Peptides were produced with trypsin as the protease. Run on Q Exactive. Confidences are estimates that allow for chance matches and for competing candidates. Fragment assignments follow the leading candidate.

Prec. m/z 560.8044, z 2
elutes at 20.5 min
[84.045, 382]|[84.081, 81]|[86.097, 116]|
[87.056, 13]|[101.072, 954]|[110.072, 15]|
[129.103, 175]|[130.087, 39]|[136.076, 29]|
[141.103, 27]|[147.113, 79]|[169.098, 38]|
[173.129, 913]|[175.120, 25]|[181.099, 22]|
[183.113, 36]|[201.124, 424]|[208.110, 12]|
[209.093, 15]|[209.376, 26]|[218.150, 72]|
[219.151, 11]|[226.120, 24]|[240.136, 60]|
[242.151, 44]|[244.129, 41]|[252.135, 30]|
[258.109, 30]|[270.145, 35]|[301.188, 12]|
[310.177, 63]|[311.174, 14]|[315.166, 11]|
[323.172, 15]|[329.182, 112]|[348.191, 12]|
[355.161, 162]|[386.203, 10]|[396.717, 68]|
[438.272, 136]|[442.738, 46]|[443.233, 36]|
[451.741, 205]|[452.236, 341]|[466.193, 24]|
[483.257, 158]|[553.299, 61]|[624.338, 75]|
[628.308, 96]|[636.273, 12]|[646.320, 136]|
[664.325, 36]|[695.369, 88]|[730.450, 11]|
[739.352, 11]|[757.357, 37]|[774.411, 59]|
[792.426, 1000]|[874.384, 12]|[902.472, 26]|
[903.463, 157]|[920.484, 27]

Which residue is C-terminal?
Lysine, symbol K.

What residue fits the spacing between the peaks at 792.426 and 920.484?
The match is glutamine (Q): gap 128.058, residue mass 128.059.

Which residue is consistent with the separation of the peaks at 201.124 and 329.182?
The gap comes to 128.058. The residue that fits is glutamine (Q), residue mass 128.059.

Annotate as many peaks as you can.
147.11 y1, 310.18 y2, 438.27 y3, 553.30 y4, 624.34 y5, 695.37 y6, 348.19 y6^2, 792.43 y7, 396.72 y7^2, 920.48 y8, 201.12 b2, 329.18 b3, 129.10 y1-H2O, 130.09 y1-NH3, 774.41 y7-H2O, 902.47 y8-H2O, 903.46 y8-NH3, 451.74 y8-H2O^2, 452.24 y8-NH3^2, 183.11 b2-H2O, 311.17 b3-H2O, 173.13 a2, 301.19 a3, 141.10 internal PA-CO, 169.10 internal PA, 226.12 internal QP, 240.14 internal PAA, 242.15 internal LQ, 244.13 internal DK, 258.11 internal AAD, 315.17 internal ADK, 355.16 internal PAAD, 386.20 internal AADK, 483.26 internal PAADK, 646.32 internal PAADKY, 84.05 imm Q-NH3, 84.08 imm K-NH3, 86.10 imm L/I, 101.07 imm Q, 136.08 imm Y

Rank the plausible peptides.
{"SLQPAADKYK": "almost certain"}

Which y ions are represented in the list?
y1, y2, y3, y4, y5, y6, y7 and y8.

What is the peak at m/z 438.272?
The ion observed at m/z 438.272 is y3. It represents the last 3 residues (KYK), charge 1+.

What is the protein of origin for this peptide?
Periplasmic chaperone PpiD (WL29_17360, A0A125DMP9, Burkholderia ubonensis), residues 420 to 429; the same sequence is also encoded elsewhere (other genes: 14).